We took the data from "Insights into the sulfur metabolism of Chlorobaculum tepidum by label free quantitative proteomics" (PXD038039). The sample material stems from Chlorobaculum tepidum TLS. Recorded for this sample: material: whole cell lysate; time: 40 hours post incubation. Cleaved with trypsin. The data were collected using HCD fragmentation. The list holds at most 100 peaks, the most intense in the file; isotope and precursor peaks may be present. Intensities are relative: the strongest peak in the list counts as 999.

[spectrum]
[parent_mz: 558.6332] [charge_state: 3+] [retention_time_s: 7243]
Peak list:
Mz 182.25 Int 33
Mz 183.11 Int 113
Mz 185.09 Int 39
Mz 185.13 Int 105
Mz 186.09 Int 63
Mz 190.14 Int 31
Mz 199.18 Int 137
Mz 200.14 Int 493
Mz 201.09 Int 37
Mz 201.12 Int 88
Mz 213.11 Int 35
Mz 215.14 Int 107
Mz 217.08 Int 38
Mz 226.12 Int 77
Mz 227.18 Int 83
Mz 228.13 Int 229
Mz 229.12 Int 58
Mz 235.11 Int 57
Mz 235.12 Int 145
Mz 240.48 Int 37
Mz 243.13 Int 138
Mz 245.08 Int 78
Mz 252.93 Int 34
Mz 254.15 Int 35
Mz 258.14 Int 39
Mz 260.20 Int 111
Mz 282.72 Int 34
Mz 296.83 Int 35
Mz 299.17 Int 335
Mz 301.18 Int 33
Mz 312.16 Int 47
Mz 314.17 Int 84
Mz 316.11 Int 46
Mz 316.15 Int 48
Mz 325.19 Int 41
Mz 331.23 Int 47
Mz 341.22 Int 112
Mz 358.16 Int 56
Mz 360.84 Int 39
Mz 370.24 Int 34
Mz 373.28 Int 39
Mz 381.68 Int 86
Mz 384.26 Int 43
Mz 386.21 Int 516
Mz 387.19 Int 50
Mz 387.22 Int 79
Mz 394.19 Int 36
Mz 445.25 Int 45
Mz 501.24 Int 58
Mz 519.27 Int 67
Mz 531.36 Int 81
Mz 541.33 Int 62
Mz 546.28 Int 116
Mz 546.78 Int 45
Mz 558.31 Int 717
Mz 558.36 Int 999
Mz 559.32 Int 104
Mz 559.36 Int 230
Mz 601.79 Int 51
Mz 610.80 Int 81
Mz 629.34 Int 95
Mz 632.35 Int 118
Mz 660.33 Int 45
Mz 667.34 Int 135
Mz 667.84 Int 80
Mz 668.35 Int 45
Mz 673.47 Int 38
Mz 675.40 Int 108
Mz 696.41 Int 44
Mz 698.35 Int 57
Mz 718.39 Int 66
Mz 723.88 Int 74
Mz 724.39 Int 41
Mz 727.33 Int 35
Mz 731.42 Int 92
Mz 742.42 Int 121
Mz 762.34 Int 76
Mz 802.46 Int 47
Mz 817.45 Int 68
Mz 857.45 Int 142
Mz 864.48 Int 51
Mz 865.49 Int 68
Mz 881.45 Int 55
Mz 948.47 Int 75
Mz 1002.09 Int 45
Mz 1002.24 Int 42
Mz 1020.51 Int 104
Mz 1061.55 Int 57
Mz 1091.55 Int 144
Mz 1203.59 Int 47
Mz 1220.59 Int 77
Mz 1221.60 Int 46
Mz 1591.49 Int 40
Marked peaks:
  386.21 y3
  501.24 y4
  629.34 y5
  742.42 y6
  857.45 y7
  1020.51 y8
  1091.55 y9
  546.28 y9^2+
  1220.59 y10
  610.80 y10^2+
  667.34 y11^2+
  723.88 y12^2+
  228.13 b2
  341.22 b3
  817.45 b7
  601.79 y10-H2O^2+
  200.14 a2
  314.17 int LEA
  387.22 y3 M+1
  546.78 y9^2+ M+1
  667.84 y11^2+ M+1
Suggested sequence: NLILEAYDLKDPNR
Probability: 99%
Elemental formula: C74H120N20O24
Matched intensity: 31%
Bond coverage: 10 of 13
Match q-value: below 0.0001
Protein match: DUF4136 domain-containing protein (CT1157, Q8KD97)
Residues: 156-169
Species: Chlorobaculum tepidum
Order taken from the database: N1-L2, P12-R14